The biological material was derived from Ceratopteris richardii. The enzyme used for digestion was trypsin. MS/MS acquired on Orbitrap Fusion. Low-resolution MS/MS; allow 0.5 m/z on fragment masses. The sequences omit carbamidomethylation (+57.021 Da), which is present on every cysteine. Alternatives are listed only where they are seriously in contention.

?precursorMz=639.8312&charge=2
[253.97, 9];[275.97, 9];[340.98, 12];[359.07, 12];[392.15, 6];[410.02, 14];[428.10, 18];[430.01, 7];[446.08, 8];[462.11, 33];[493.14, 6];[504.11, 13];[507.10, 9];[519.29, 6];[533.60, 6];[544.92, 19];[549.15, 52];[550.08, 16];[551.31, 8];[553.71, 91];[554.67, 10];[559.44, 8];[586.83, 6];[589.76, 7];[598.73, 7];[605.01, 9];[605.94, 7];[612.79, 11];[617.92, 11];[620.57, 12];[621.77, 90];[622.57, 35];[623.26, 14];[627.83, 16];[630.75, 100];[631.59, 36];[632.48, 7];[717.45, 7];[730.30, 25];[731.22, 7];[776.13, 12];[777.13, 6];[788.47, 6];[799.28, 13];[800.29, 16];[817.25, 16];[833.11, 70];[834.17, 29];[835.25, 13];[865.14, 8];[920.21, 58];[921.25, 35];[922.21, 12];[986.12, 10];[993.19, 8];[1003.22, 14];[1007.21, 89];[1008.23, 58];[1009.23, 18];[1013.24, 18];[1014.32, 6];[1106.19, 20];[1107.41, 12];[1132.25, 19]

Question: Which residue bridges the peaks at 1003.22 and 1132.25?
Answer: A difference of 129.03 is observed; it matches glutamate (E), residue mass 129.04.

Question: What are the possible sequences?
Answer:
1. ATVSSGNISSVEK	very high

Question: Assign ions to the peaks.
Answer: 253.97 b3-18, 275.97 y2, 340.98 b4-18, 359.07 b4, 428.10 b5-18, 446.08 b5, 462.11 y4, 504.11 y10^2, 549.15 y5, 550.08 y5 iso1, 553.71 y11^2, 630.75 precursor-18^2, 730.30 b8, 731.22 b8 iso1, 776.13 y7, 777.13 y7 iso1, 799.28 b9-18, 817.25 b9, 833.11 y8, 834.17 y8 iso1, 920.21 y9, 921.25 y9 iso1, 986.12 b11-17, 1003.22 b11, 1007.21 y10, 1008.23 y10 iso1, 1106.19 y11, 1132.25 b12